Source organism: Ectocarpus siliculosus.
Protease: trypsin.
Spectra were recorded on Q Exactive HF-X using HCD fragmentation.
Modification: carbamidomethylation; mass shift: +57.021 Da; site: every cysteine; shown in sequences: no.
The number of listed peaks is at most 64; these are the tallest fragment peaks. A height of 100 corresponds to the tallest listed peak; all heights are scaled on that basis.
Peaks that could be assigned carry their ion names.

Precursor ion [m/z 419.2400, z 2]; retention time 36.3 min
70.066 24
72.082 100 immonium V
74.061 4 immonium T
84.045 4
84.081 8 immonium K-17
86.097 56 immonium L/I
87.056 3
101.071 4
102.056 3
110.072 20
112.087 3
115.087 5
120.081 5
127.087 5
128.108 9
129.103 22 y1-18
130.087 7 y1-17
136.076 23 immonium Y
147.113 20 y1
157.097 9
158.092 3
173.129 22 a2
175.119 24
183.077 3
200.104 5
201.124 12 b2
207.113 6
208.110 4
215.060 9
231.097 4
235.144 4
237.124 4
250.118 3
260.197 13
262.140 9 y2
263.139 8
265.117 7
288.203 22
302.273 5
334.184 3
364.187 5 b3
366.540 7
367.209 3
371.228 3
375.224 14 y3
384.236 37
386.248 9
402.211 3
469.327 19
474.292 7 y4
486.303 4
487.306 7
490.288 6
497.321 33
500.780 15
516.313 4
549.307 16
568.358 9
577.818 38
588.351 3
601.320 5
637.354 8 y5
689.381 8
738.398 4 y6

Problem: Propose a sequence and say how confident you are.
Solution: VTYVLDK, very high
Probably mixed in: RLNIAAQTELK [z=3] - y2 260.197, b3 384.236, y4 490.288, b4 497.321, b5 568.358, y6 689.381